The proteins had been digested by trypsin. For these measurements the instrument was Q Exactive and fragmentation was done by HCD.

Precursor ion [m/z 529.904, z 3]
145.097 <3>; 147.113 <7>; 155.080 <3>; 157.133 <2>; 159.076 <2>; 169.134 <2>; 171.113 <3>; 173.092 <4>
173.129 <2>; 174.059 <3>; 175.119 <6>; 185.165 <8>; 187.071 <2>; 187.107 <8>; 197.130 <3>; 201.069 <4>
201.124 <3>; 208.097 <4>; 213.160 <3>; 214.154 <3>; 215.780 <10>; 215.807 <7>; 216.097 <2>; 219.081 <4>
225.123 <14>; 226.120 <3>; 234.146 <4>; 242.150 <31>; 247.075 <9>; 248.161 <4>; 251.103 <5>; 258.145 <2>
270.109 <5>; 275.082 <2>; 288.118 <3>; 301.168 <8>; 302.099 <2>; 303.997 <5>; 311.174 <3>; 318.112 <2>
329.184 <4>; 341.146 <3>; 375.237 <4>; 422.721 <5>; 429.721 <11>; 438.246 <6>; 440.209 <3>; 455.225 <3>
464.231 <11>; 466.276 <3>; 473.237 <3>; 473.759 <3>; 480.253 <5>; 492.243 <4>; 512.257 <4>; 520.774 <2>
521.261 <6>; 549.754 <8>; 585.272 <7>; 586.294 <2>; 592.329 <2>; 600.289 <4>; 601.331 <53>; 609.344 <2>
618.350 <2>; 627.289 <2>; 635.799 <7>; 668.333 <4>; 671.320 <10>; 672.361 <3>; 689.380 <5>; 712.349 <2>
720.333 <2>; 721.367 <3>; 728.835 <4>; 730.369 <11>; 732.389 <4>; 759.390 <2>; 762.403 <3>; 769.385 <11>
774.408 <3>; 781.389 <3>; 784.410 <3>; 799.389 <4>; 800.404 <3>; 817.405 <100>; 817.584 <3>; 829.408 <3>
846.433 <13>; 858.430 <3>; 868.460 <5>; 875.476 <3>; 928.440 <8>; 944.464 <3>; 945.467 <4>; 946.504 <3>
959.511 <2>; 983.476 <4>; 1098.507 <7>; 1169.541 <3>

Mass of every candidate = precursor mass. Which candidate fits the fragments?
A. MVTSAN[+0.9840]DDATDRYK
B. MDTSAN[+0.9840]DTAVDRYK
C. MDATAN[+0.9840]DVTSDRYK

It's C: MDATAN[+0.9840]DVTSDRYK.

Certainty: 99%
Identified fragments:
y1+: 147.11
y3+: 466.28
y5+: 668.33
y6+: 769.39
y7+: 868.46
y8+: 983.48
y8++: 492.24
y9+: 1098.51
y9++: 549.75
y10+: 1169.54
y10++: 585.27
y11++: 635.80
y12++: 671.32
y13++: 728.84
b2+: 247.08
b3+: 318.11
y11-NH3++: 627.29
a2+: 219.08